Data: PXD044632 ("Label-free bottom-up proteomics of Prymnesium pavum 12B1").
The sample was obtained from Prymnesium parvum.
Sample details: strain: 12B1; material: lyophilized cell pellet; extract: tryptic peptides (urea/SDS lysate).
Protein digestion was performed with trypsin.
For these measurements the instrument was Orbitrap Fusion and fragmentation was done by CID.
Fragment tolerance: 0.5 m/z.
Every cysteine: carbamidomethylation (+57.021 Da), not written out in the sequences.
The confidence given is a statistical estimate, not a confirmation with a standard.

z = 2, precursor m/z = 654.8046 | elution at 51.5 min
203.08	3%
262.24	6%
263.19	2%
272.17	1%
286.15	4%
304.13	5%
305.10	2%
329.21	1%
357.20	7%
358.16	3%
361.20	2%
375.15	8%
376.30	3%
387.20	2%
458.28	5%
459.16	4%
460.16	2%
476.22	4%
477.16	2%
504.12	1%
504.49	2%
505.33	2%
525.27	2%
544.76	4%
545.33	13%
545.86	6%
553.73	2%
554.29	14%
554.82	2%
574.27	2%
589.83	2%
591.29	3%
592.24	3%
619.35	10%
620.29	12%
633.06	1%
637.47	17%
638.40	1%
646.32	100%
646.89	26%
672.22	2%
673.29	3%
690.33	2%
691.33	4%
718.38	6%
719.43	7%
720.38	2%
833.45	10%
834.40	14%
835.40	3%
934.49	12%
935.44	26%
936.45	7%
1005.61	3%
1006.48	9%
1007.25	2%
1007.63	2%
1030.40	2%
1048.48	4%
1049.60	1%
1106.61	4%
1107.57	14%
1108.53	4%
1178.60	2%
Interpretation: MATATDVDEISR - confident, 99%
PTMs: none | Chemical formula: C52H89N15O22S | Intensity explained: 20% | Cleavages seen: 7 of 11 | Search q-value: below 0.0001 | Protein match: Uncharacterized protein (AB1Y20_013119, A0AB34IMN3) | Protein positions: 58-69 | Organism: Prymnesium parvum
Annotation:
203.08	3% = b2+
262.24	6% = y2+
263.19	2% = ?
272.17	1% = ?
286.15	4% = b3-H2O+
304.13	5% = b3+
305.10	2% = ?
329.21	1% = ?
357.20	7% = b4-H2O+
358.16	3% = ?
361.20	2% = ?
375.15	8% = ?
376.30	3% = ?
387.20	2% = ?
458.28	5% = b5-H2O+
459.16	4% = ?
460.16	2% = ?
476.22	4% = b5+
477.16	2% = ?
504.12	1% = ?
504.49	2% = ?
505.33	2% = ?
525.27	2% = ?
544.76	4% = ?
545.33	13% = ?
545.86	6% = ?
553.73	2% = ?
554.29	14% = ?
554.82	2% = ?
574.27	2% = ?
589.83	2% = ?
591.29	3% = b6+
592.24	3% = ?
619.35	10% = y5+
620.29	12% = ?
633.06	1% = ?
637.47	17% = ?
638.40	1% = ?
646.32	100% = ?
646.89	26% = ?
672.22	2% = ?
673.29	3% = b7-NH3+
690.33	2% = b7+
691.33	4% = ?
718.38	6% = y6+
719.43	7% = ?
720.38	2% = ?
833.45	10% = y7+
834.40	14% = ?
835.40	3% = ?
934.49	12% = y8+
935.44	26% = ?
936.45	7% = ?
1005.61	3% = y9+
1006.48	9% = ?
1007.25	2% = ?
1007.63	2% = ?
1030.40	2% = ?
1048.48	4% = ?
1049.60	1% = ?
1106.61	4% = y10+
1107.57	14% = ?
1108.53	4% = ?
1178.60	2% = ?